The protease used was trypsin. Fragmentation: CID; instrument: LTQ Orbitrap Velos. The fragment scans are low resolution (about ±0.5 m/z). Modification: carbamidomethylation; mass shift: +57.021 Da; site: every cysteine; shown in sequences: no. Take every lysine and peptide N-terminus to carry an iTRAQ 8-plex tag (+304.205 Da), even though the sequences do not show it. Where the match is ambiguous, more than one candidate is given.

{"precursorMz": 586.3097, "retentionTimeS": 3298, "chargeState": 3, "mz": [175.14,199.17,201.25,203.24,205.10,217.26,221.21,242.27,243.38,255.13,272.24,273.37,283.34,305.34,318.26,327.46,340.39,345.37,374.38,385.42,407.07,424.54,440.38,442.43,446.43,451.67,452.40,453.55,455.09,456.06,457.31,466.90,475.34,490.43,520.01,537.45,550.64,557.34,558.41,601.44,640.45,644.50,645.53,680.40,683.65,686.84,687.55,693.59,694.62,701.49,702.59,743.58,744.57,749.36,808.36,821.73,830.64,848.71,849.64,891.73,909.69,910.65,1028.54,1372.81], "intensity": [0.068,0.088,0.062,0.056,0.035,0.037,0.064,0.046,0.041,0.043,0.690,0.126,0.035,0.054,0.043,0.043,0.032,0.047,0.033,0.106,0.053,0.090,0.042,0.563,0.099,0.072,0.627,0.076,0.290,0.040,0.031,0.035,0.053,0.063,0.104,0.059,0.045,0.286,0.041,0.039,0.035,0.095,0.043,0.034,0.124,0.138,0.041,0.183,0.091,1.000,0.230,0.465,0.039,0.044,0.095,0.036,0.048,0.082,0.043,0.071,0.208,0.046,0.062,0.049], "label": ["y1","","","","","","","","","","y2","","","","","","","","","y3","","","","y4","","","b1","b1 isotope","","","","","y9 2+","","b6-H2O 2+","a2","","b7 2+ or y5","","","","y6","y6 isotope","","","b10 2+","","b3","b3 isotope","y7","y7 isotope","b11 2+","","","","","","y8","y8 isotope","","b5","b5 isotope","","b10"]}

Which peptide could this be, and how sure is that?
FLQDTFGSDGLPR 99%

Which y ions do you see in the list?
y1, y2, y3, y4, y6, y7, y8 and y9.